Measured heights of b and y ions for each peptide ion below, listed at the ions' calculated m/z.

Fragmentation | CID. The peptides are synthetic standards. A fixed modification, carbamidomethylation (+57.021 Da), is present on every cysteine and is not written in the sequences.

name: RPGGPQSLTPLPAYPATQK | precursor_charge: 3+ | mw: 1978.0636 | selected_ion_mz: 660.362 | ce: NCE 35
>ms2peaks
224.13[1] = y4^2,
254.16[1] = b2,
275.17[1] = y2,
297.16[1] = b6^2,
311.18[1] = b3,
340.68[1] = b7^2,
354.19[1] = y6^2,
368.20[1] = b4,
376.22[1] = y3,
397.22[8] = b8^2,
438.23[56] = y8^2,
447.74[71] = b9^2,
465.26[1] = b5,
494.78[1] = y9^2,
496.27[7] = b10^2,
544.31[22] = y5,
552.81[100] = b11^2,
593.32[10] = b6,
593.83[10] = y11^2,
601.34[4] = b12^2,
636.86[6] = b13^2,
650.37[3] = y12^2,
680.35[2] = b7,
707.37[4] = y6,
757.91[1] = y14^2,
766.91[1] = b15^2,
778.41[3] = y7,
793.43[14] = b8,
802.43[3] = b16^2,
806.44[4] = y15^2,
852.96[1] = b17^2,
863.46[1] = y17^2,
875.46[43] = y8,
894.48[33] = b9,
911.99[1] = y18^2,
916.99[3] = b18^2,
988.55[3] = y9,
991.53[1] = b10,
1085.60[21] = y10,
1104.62[17] = b11,
1186.65[2] = y11,
1435.77[1] = b14

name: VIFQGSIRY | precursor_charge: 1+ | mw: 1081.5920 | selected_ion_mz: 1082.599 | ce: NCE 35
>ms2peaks
338.18[4] = y2,
360.23[4] = b3,
451.27[6] = y3,
488.29[7] = b4,
538.30[4] = y4,
545.31[6] = b5,
595.32[12] = y5,
632.34[7] = b6,
723.38[7] = y6,
745.42[5] = b7,
870.45[10] = y7,
901.53[100] = b8,
983.53[2] = y8

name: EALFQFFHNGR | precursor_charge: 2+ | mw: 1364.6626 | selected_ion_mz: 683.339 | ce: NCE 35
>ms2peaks
201.09[4] = b2,
232.14[10] = y2,
314.17[17] = b3,
346.18[36] = y3,
389.19[7] = y6^2,
453.22[6] = y7^2,
461.24[6] = b4,
483.24[69] = y4,
510.75[1] = b8^2,
526.76[83] = y8^2,
567.77[2] = b9^2,
583.30[75] = y9^2,
589.30[9] = b5,
596.28[3] = b10^2,
618.82[34] = y10^2,
630.31[73] = y5,
736.37[8] = b6,
777.38[100] = y6,
883.43[9] = b7,
905.44[73] = y7,
1020.49[24] = b8,
1052.51[38] = y8,
1134.54[9] = b9,
1165.59[4] = y9,
1191.56[4] = b10,
1236.63[1] = y10

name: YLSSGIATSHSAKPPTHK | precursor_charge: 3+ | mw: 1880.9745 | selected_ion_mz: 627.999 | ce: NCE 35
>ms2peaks
241.64[1] = y4^2,
277.15[9] = b2,
284.17[1] = y2,
290.17[1] = y5^2,
354.21[1] = y6^2,
364.19[3] = b3,
385.22[1] = y3,
389.73[1] = y7^2,
433.25[2] = y8^2,
451.22[1] = b4,
482.27[1] = y4,
508.24[1] = b5,
509.25[1] = b10^2,
552.77[1] = b11^2,
579.32[7] = y5,
595.82[10] = y11^2,
631.34[1] = y12^2,
652.34[2] = b13^2,
687.88[5] = y13^2,
692.36[1] = b7,
700.86[1] = b14^2,
707.42[2] = y6,
716.39[8] = y14^2,
749.39[1] = b15^2,
759.90[12] = y15^2,
778.46[1] = y7,
793.41[1] = b8,
799.91[1] = b16^2,
803.42[100] = y16^2,
859.96[3] = y17^2,
865.49[1] = y8,
868.44[5] = b17^2,
880.44[1] = b9,
1002.55[1] = y9,
1017.50[1] = b10,
1089.58[1] = y10,
1104.53[1] = b11,
1175.57[1] = b12,
1190.63[1] = y11,
1261.66[1] = y12,
1303.66[1] = b13,
1374.75[1] = y13,
1598.82[1] = b16

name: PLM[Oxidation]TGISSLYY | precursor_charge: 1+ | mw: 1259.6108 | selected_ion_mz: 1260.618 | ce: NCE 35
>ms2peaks
358.18[4] = b3,
458.23[1] = y3,
459.23[6] = b4,
516.25[10] = b5,
545.26[1] = y4,
629.33[37] = b6,
632.29[1] = y5,
716.36[21] = b7,
745.38[1] = y6,
802.40[2] = y7,
803.40[11] = b8,
903.45[9] = y8,
916.48[46] = b9,
1050.48[6] = y9,
1079.54[100] = b10,
1163.57[1] = y10

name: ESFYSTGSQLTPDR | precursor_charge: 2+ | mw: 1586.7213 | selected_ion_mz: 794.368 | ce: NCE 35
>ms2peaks
290.15[2] = y2,
364.15[4] = b3,
387.20[100] = y3,
408.71[1] = y7^2,
437.22[1] = y8^2,
488.25[74] = y4,
527.21[6] = b4,
531.26[1] = y10^2,
601.33[20] = y5,
612.80[5] = y11^2,
614.25[5] = b5,
686.33[17] = y12^2,
715.29[5] = b6,
729.39[14] = y6,
729.85[14] = y13^2,
772.31[17] = b7,
816.42[12] = y7,
859.35[3] = b8,
873.44[34] = y8,
974.49[25] = y9,
987.41[12] = b9,
1061.52[41] = y10,
1100.49[36] = b10,
1201.54[57] = b11,
1224.59[11] = y11,
1298.59[1] = b12,
1371.65[1] = y12,
1413.62[5] = b13,
1458.69[1] = y13

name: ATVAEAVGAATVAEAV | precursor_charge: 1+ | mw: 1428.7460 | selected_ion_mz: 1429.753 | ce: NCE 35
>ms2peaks
472.24[1] = b5,
543.28[1] = b6,
589.32[1] = y6,
642.35[7] = b7,
660.36[1] = y7,
699.37[7] = b8,
731.39[1] = y8,
770.40[23] = b9,
788.41[9] = y9,
841.44[40] = b10,
887.48[4] = y10,
942.49[21] = b11,
958.52[2] = y11,
1041.56[61] = b12,
1087.56[2] = y12,
1112.59[44] = b13,
1158.60[1] = y13,
1241.64[57] = b14,
1257.67[1] = y14,
1312.67[100] = b15,
1358.72[1] = y15

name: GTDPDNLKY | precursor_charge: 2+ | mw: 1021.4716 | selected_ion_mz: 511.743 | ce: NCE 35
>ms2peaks
159.08[7] = b2,
182.08[25] = y1,
269.16[1] = y4^2,
274.10[13] = b3,
310.18[24] = y2,
371.16[2] = b4,
375.20[12] = y6^2,
421.21[19] = b8^2,
423.26[7] = y3,
432.71[59] = y7^2,
483.23[3] = y8^2,
486.18[3] = b5,
537.30[5] = y4,
600.23[5] = b6,
652.33[4] = y5,
713.31[20] = b7,
749.38[100] = y6,
841.41[42] = b8,
864.41[49] = y7,
965.46[1] = y8